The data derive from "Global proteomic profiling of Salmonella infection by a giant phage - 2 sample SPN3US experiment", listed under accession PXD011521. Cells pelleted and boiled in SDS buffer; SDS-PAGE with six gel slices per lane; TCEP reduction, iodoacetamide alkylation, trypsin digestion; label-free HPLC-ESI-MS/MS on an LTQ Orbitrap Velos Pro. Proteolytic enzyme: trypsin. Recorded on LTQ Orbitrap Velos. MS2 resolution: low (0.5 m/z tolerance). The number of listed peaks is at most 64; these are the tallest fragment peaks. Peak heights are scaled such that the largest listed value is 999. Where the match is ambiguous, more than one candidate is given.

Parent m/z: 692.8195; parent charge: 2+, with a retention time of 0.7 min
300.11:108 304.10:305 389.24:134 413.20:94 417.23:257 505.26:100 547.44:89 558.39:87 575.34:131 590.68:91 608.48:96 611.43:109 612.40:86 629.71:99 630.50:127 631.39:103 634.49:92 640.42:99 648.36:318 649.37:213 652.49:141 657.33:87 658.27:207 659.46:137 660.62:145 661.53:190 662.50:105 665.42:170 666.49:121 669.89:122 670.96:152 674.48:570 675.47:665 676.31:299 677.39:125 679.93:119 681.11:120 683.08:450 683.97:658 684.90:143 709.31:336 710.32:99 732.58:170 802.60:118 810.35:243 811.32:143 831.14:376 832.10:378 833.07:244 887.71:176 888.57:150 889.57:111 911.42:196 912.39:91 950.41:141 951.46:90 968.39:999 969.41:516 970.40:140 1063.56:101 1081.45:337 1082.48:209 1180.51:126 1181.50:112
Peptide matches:
- GM(+15.99)VIGTTGFDDAGK, probability 99%
Mods: oxidation on M2 | Error: -6.9 ppm | Share of listed intensity explained: 41% | Bond coverage: 7 of 13 | Stretches of unproven order: G1-M2, G8-F9, D10-K14
Assigned peaks:
- b3, 304.10
- a4, 389.24
- b4, 417.23
- y5, 505.26
- b6, 575.34
- b7-H2O, 658.27
- precursor-H2O^2+, 683.97
- y7, 709.31
- y7 isotope, 710.32
- y8, 810.35
- y8 isotope, 811.32
- y9, 911.42
- y9 isotope, 912.39
- y10-H2O, 950.41
- y10-H2O isotope, 951.46
- y10, 968.39
- y10 isotope, 969.41
- y11, 1081.45
- y11 isotope, 1082.48
- y12, 1180.51